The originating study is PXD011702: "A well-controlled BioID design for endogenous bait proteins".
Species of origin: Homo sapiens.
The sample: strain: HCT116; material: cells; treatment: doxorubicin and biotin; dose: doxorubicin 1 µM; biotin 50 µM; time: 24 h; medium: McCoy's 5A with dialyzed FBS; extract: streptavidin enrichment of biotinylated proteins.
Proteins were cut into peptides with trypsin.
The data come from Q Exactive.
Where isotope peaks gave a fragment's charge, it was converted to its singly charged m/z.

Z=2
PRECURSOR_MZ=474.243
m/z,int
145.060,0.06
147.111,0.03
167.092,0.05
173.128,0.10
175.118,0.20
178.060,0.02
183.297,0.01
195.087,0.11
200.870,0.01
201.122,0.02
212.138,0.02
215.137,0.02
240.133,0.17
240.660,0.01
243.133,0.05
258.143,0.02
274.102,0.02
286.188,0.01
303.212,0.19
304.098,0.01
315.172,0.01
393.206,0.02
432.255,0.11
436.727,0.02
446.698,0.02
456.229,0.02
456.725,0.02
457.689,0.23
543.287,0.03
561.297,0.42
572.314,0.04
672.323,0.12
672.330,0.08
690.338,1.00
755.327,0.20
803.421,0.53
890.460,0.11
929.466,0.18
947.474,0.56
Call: GSLEEEKR
Estimated confidence: 99%
PTMs: none | Chemical formula: C38H66N12O16 | Intensity explained: 77% | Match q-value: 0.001 | Species: Homo sapiens | Neutral mass: 946.471 Da | Stretches of unproven order: none
Explained peaks:
y1 175.118
y2 303.212
y3 432.255
y4 561.297
y5 690.338
y6 803.421
y7 890.460
b2 145.060
b3 258.143
y2-NH3 286.188
y4-H2O 543.287
y5-H2O 672.330
y6-H2O 2+ 393.206
y7-H2O 2+ 436.727
b3-H2O 240.133
prec 947.474
internal-SL-CO 173.128
internal-SL 201.122
internal-LE-CO 215.137
internal-LE 243.133